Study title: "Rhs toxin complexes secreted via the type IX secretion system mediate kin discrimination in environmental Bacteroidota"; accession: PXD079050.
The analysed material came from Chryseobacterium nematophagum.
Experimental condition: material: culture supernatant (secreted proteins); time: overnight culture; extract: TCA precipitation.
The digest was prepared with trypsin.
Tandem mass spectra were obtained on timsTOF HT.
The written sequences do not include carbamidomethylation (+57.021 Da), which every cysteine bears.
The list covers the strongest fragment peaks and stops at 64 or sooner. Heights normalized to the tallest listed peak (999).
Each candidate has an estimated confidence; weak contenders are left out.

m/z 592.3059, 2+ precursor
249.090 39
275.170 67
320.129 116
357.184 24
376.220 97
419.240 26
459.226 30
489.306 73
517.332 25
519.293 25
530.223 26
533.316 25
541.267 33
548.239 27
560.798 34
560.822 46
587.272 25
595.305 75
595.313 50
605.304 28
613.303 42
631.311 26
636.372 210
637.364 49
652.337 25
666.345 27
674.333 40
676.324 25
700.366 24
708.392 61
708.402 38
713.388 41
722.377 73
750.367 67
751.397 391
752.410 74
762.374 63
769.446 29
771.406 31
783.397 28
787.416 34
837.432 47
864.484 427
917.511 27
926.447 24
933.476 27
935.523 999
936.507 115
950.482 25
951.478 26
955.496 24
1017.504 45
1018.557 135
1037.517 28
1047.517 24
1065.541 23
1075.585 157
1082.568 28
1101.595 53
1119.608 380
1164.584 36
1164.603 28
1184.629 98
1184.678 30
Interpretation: TM[+15.9949]ALDFLTGAK
How sure: very strong, 99%
Mods: oxidation on M2; Chemical formula: C52H86N12O17S; Calculated mass: 1182.5955 Da; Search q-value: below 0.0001
Matched peaks:
mz,ion
249.090,b2
275.170,y3
320.129,b3
376.220,y4
489.306,y5
530.223,b5-H2O
548.239,b5
631.311,b6-CH4SO
636.372,y6
751.397,y7
864.484,y8
917.511,y9-H2O
935.523,y9
1018.557,y10-CH4SO
1065.541,y10-NH3
1082.568,y10